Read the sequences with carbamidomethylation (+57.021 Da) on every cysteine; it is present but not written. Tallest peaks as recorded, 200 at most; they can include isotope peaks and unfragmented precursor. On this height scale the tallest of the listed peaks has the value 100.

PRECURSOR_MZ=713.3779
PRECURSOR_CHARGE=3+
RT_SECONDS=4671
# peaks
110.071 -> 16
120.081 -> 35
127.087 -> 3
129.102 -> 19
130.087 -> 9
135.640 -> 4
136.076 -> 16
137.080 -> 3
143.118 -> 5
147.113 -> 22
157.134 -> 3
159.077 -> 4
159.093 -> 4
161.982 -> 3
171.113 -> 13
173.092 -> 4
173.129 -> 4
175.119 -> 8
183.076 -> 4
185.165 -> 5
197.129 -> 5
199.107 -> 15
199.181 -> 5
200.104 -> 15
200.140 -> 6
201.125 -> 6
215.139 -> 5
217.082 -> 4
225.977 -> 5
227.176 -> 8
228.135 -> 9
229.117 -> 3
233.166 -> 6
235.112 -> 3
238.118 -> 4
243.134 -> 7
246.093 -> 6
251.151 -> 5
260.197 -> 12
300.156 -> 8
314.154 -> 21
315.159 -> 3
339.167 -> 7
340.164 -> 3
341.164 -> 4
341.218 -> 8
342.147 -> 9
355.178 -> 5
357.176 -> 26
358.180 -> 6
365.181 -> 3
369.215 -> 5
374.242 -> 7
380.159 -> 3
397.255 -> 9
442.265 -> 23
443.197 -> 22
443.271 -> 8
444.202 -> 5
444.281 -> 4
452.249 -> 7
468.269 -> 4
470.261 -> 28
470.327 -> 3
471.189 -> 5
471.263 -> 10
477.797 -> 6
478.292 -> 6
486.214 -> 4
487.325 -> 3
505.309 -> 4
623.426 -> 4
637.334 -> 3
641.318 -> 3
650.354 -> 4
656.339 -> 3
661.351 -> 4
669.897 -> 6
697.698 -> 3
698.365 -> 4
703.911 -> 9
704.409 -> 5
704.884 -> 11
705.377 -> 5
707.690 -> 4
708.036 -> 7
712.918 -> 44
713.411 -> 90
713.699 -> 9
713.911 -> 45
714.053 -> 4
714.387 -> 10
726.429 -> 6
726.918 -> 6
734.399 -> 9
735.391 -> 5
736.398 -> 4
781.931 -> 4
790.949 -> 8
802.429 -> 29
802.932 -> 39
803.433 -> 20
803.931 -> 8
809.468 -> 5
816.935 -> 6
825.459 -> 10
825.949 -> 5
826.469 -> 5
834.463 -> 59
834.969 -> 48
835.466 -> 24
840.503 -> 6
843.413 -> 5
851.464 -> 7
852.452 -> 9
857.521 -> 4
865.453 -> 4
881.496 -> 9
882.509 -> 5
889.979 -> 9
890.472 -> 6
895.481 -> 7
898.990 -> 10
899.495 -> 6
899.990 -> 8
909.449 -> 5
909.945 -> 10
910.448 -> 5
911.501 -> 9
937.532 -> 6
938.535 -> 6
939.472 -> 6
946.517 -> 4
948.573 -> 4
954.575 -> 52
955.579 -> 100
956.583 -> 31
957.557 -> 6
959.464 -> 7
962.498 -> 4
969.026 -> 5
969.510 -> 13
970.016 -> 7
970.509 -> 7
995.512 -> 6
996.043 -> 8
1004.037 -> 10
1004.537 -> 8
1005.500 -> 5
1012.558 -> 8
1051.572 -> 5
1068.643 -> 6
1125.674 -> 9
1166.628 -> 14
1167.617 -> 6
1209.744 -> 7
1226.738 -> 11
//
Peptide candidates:
  MN(-nh3)LESEIESLKEELIHLK	0.60
  something else	0.40
Observed mass: 2137.112 Da
Ion assignments: immonium H = 110.071, y1-H2O = 129.102, y1-NH3 = 130.087, y1 = 147.113, y2 = 260.197, a3 = 314.154, a3 isotope = 315.159, b3 = 342.147, y3 = 397.255, a4 = 443.197, a4 isotope = 444.202, b4 = 471.189, y8^2+ = 505.309, y5 = 623.426, y11^2+ = 669.897, parent-NH3^3+ = 707.690, y12^2+ = 726.429, y13-H2O^2+ = 781.931, y13^2+ = 790.949, y14-H2O^2+ = 825.459, y14-NH3^2+ = 825.949, y14^2+ = 834.463, y14^2+ isotope = 834.969, y14^2+ 2nd isotope = 835.466, y7 = 881.496, y15-H2O^2+ = 889.979, y15^2+ = 898.990, y15^2+ isotope = 899.495, y15^2+ 2nd isotope = 899.990, y16-H2O^2+ = 946.517, y17-NH3^2+ = 995.512, y17^2+ = 1004.037, y17^2+ isotope = 1004.537

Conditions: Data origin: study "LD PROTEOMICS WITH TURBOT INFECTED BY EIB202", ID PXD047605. Source species: Scophthalmus maximus. Sample details: material: liver lipid droplets; time: 48 hours post-injection; treatment: PBS injection (control). The sample was digested using trypsin. Instrument and fragmentation method: Q Exactive HF, HCD.